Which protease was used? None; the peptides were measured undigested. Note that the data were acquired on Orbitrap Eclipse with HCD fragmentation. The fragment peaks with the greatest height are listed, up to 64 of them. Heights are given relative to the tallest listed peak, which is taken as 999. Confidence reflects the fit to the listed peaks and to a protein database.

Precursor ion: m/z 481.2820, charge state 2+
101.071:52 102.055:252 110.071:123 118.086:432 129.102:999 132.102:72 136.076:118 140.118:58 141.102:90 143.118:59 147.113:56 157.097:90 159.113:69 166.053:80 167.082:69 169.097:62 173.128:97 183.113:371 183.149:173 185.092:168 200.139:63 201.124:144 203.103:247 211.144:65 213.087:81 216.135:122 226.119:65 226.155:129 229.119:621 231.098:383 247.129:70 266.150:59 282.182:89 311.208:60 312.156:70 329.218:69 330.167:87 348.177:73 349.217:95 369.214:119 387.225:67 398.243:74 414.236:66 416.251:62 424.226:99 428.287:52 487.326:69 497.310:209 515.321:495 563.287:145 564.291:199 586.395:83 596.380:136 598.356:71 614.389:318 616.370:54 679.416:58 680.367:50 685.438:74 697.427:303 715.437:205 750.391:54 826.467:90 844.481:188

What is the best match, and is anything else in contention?
KSLSVVTEV
Match probability: 0.99

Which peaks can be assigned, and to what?
229.119  y2-H2O
515.321  b5
118.086  y1
231.098  internal TE
183.113  internal SL-H2O
614.389  b6
697.427  b7-H2O
102.055  imm(E)
203.103  internal TE-CO
497.310  b5-H2O
715.437  b7
844.481  b8
201.124  internal SL
596.380  b6-H2O
216.135  b2
173.128  internal SL-CO
349.217  b7-H2O^2+
826.467  b8-H2O
330.167  y3-H2O
586.395  a6
213.087  internal TE-H2O
398.243  b4-H2O
348.177  y3
247.129  y2
329.218  b3
487.326  a5
387.225  internal SLSV
416.251  b4
311.208  b3-H2O